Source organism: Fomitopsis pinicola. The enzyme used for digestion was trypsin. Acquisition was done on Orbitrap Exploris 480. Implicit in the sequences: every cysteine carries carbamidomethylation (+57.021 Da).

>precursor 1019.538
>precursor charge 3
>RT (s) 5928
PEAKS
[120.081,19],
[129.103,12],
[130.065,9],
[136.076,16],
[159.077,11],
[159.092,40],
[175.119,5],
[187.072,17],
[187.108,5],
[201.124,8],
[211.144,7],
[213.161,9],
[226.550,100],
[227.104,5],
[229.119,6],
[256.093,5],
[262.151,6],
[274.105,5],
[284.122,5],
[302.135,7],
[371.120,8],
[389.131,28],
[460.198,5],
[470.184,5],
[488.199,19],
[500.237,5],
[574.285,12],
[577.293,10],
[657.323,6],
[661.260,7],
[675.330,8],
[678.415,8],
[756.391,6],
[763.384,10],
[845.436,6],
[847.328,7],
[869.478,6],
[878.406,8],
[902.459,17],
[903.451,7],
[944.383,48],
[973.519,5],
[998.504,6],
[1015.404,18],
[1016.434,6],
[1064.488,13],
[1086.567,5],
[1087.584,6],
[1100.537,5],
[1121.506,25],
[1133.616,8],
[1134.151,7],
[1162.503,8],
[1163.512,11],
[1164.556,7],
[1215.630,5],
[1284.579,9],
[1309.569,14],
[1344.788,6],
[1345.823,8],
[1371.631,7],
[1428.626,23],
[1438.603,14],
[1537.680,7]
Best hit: TALGGEGAVLETTESAAGILTVIGGLTPADSGK (prob. 90%)
Modified residues: none
Formula: C131H222N34O49
Monoisotopic mass: 3055.5925 Da
From protein: NAD-binding protein (FOMPIDRAFT_61833, S8FC83)
Position in protein: 193-225
Measured neutral mass: 3055.592 Da
Identified fragments: 574.285 -> y6 | 675.330 -> y7 | 845.436 -> y9 | 902.459 -> y10 | 657.323 -> b8 | 756.391 -> b9 | 869.478 -> b10 | 998.504 -> b11 | 129.103 -> y1-H2O | 187.108 -> y2-NH3 | 460.198 -> y5-NH3